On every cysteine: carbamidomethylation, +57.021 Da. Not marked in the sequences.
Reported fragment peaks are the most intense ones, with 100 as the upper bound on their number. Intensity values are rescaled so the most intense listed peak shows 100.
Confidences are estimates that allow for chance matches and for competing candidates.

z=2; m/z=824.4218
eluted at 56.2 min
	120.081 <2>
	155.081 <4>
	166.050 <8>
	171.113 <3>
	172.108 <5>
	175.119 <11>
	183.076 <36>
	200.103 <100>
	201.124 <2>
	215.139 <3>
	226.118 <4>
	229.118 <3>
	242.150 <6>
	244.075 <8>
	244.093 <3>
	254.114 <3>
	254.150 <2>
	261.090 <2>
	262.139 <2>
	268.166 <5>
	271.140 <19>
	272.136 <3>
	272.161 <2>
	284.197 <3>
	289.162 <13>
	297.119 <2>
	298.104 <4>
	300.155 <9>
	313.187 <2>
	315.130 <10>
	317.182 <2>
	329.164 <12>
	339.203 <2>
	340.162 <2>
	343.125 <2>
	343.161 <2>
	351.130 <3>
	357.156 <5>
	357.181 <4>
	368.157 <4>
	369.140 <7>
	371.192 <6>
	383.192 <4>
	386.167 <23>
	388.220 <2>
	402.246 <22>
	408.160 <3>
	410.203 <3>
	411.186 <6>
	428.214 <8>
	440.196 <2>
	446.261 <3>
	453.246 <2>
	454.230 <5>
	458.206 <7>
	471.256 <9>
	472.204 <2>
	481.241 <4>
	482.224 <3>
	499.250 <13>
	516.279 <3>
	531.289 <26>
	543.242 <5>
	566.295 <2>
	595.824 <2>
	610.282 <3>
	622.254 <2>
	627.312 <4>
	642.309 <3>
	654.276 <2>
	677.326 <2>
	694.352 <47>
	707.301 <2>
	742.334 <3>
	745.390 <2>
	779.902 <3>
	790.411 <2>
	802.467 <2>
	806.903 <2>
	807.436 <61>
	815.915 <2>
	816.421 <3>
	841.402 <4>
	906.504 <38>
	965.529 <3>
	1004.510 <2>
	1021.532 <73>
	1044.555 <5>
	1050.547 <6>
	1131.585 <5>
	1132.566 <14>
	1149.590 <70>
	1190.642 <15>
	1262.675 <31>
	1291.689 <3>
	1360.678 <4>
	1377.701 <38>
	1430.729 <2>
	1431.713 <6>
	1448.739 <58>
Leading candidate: AQADLQDVLYELNR (confidence 99%)
Modifications: none
Molecular formula: C71H114N20O25
Monoisotopic mass: 1646.8264 Da
Protein: Chaperone protein dnaK3 (dnaK3, P73098)
Residues: 586-599
Taxon: Synechocystis sp.
Measured neutral mass: 1646.829 Da
Order taken from the database: A1-Q2
Assigned peaks: 172.108 -> a2, 175.119 -> y1, 183.076 -> b2-NH3, 200.103 -> b2, 201.124 -> DL-CO internal, 229.118 -> DL internal, 242.150 -> LQ internal, 244.093 -> QD internal, 254.114 -> b3-NH3, 271.140 -> b3, 272.136 -> y2-NH3, 289.162 -> y2, 300.155 -> ADL internal, 315.130 -> QAD internal, 343.161 -> QDV internal, 368.157 -> b4-H2O, 369.140 -> b4-NH3, 386.167 -> b4, 402.246 -> y3, 428.214 -> QADL internal, 471.256 -> a5, 472.204 -> DLQD internal, 481.241 -> b5-H2O, 482.224 -> b5-NH3, 499.250 -> b5, 531.289 -> y4, 566.295 -> y9-H2O 2+, 610.282 -> b6-NH3, 627.312 -> b6, 677.326 -> y5-NH3, 694.352 -> y5, 742.334 -> b7, 779.902 -> y13-H2O 2+, 790.411 -> y6-NH3, 807.436 -> y6, 815.915 -> prec-NH3 2+, 816.421 -> prec-NH3 2+ iso1, 841.402 -> b8, 906.504 -> y7, 1004.510 -> y8-NH3, 1021.532 -> y8, 1131.585 -> y9-H2O, 1132.566 -> y9-NH3, 1149.590 -> y9, 1262.675 -> y10, 1360.678 -> y11-NH3, 1377.701 -> y11, 1430.729 -> y12-H2O, 1431.713 -> y12-NH3, 1448.739 -> y12

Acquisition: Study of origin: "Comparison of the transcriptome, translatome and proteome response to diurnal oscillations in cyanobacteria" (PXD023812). The sample was sourced from Synechocystis sp. PCC 6803 substr. GT-I. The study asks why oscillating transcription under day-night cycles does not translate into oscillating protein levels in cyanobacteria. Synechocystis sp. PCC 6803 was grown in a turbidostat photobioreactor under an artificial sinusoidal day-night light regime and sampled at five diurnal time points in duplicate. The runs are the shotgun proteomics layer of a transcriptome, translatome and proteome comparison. Recorded for this sample: strain: PCC 6803 substrain GT-I; material: cells; medium: BG-11; setting: turbidostat photobioreactor, artificial day-night light regime, 7% CO2. Enzymatic digestion was performed using trypsin. Fragmentation: HCD; instrument: Q Exactive HF.